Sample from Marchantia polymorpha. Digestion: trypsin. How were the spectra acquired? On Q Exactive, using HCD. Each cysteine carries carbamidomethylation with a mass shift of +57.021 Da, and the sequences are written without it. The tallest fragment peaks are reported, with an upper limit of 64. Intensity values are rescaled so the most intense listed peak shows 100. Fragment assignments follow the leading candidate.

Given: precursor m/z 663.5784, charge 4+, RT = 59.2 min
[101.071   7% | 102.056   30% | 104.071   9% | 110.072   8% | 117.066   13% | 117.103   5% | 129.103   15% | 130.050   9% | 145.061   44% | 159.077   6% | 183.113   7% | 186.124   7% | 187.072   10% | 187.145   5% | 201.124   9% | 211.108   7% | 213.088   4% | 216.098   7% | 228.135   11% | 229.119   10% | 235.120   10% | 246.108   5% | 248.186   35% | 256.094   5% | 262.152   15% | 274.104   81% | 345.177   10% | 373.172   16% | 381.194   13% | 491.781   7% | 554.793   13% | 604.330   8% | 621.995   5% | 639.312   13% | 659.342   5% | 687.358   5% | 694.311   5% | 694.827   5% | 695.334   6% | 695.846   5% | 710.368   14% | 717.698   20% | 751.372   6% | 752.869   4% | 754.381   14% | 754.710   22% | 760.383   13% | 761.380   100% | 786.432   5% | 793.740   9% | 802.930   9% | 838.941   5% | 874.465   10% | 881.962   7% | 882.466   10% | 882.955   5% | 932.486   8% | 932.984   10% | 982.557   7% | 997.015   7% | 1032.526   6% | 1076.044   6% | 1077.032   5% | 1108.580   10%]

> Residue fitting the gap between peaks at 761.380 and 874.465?
The match is leucine or isoleucine (L/I): gap 113.085, residue mass 113.084.

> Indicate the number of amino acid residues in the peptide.
Peptide length = 26 residues.

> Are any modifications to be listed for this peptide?
No reportable modification.

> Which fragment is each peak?
y(2) +SR 262.152, y(7) 761.380, y(7)(2+) 381.194, y(8) +L 874.465, y(10) +PH 1108.580, y(10)(2+) 554.793, y(11)(2+) +V 604.330, y(13)(2+) +PD 710.368, y(15)(2+) +GK 802.930, y(17)(2+) +SA 881.962, y(18)(2+) +T 932.486, y(18)(3+) 621.995, y(19)(2+) +E 997.015, y(20)(2+) +A 1032.526, y(21)(2+) +S 1076.044, y(21)(3+) 717.698, y(22)(3+) +Q 760.383, b(2) +SG 145.061, b(3) +E 274.104, b(4) +V 373.172, b(23)(3+) 754.381, b(3)-H2O 256.094, a(2) 117.066, a(3) 246.108, a(4) 345.177, SA internal 159.077, GK internal 186.124, GE internal 187.072, EV-CO internal 201.124, EV-H2O internal 211.108, PD internal 213.088, QS internal 216.098, VQ internal 228.135, EV internal 229.119, PH internal 235.120, immonium Q 101.071, immonium E 102.056, immonium H 110.072, b(23)(3+) isotope 754.710, y(17)(2+) isotope 882.466, y(18)(2+) isotope 932.984

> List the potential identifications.
SGEVQSAETSAGKPDVPHLPSVSESR
Probability correct: 0.99

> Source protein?
Uncharacterized protein (AXG93_938s1040, A0A176VRJ9), residues 2766 to 2791; the same sequence is also encoded elsewhere (other genes: 1).

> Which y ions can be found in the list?
y2, y7, y8, y10, y11, y13, y15, y17, y18, y19, y20, y21 and y22.

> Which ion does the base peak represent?
Assignment for m/z 761.380: y(7), i.e. the last 7 residues (PSVSESR), charge 1+.

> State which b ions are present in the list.
b2, b3, b4 and b23.